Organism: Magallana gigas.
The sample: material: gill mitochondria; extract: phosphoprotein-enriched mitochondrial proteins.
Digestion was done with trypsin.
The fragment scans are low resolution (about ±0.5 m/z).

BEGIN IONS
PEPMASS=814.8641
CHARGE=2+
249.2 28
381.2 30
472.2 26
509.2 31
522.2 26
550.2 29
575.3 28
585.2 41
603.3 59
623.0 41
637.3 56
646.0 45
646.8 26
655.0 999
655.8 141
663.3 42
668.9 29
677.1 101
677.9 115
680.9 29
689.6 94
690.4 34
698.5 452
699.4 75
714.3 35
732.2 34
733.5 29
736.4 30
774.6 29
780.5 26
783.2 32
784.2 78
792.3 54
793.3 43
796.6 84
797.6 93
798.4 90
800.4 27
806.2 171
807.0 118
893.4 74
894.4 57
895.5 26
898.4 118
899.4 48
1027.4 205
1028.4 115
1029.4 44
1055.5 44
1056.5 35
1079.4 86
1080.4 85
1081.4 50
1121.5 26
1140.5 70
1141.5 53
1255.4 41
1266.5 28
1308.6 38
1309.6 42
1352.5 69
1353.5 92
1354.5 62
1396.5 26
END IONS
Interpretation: YISGEWTEDQC(+57.02)LK
Confidence: fairly confident, 90%
Formula: C71H105N17O25S
Calculated monoisotopic mass: 1627.7188 Da
Mass error: -3.2 ppm
Intensity explained: 9%
Observed mass: 1627.714 Da
Order not fixed by the main ion series: Y1-I2, S3-E5, D9-K13
Ion assignments: y5 at 663.3, y6 at 792.3, y7 at 893.4, y8 at 1079.4, y11++ at 677.1, b5 at 550.2, b6 at 736.4, a2 at 249.2, a5 at 522.2